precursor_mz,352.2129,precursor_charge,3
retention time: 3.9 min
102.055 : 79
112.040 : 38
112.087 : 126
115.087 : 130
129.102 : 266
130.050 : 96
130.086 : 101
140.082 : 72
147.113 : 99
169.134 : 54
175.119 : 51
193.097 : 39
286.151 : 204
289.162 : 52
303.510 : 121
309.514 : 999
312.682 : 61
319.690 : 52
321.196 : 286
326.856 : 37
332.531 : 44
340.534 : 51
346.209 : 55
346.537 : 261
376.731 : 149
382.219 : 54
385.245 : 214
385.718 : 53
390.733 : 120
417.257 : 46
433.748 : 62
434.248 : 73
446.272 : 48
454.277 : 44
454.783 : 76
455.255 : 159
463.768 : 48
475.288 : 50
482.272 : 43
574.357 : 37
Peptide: (ac)-SRPVRNRK [99%]
Mods: acetylation on the N-terminus
Calculated monoisotopic mass: 1053.6156 Da
Explained intensity: 41%
Protein's organism: Mus musculus
Precursor neutral mass: 1053.617 Da
Residues whose order the peaks leave open: P3-V4, N6-R7
Fragment ions:
y1	147.113
y3	417.257
y6(2+)	385.245
b1	130.050
b2	286.151
b4	482.272
b5(2+)	319.690
y1-H2O	129.102
y1-NH3	130.086
y6-NH3(2+)	376.731
y7-NH3(2+)	454.783
a1	102.055
a4	454.277
parent-H2O(3+)	346.209
parent-NH3(3+)	346.537
Imm-R-NH3	112.087

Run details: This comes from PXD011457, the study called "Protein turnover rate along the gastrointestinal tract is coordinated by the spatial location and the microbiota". Derived from Mus musculus. Sample details: fraction: SAX fraction pH 11. Peptides were generated by digestion with trypsin. Fragmentation: HCD.